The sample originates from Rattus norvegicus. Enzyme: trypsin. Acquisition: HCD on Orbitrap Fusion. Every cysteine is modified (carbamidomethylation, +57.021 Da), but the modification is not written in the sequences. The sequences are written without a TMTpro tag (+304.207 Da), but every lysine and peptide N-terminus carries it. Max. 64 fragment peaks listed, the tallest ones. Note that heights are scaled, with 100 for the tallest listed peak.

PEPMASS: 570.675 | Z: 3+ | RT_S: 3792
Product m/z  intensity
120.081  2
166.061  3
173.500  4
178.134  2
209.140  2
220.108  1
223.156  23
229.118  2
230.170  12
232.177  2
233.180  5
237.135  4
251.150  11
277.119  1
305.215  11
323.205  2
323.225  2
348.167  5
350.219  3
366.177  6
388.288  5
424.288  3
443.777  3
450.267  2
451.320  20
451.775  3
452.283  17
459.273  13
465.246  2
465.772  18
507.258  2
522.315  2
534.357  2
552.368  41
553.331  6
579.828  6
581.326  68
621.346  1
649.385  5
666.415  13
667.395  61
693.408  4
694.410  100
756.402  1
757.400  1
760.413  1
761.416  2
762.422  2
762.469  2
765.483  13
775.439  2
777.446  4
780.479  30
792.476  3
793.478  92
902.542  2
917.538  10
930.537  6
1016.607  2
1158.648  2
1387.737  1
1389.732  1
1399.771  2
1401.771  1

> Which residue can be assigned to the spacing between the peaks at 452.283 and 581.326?
The spacing of 129.043 matches glutamate (E), whose residue mass is 129.043.

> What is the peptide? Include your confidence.
FELVHIDTK [0.99]

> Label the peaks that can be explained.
{"120.081": "imm. F", "209.140": "int. VH-CO", "223.156": "int. HI-CO", "229.118": "int. ID", "237.135": "int. VH", "251.150": "int. HI", "305.215": "whole tag", "350.219": "int. LVH", "366.177": "int. HID", "424.288": "a1", "450.267": "y5-H2O++", "451.320": "y1", "452.283": "b1", "459.273": "y5++", "465.246": "int. VHID", "465.772": "b5++", "522.315": "b6++", "534.357": "y2-H2O", "552.368": "y2", "553.331": "a2", "579.828": "b7++", "581.326": "b2", "621.346": "b8-H2O++", "649.385": "y3-H2O", "666.415": "a3", "667.395": "y3", "694.410": "b3", "762.469": "y4-H2O", "765.483": "a4", "780.479": "y4", "793.478": "b4", "902.542": "a5", "917.538": "y5", "930.537": "b5", "1016.607": "y6", "1158.648": "b7"}

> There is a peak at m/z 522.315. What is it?
The peak at m/z 522.315 is assigned to b6++, which represents the first 6 residues (FELVHI), charge 2+.

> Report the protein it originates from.
Disheveled-associated activator of morphogenesis 1 (Daam1, A0A8I6GM04), residues 350 to 358.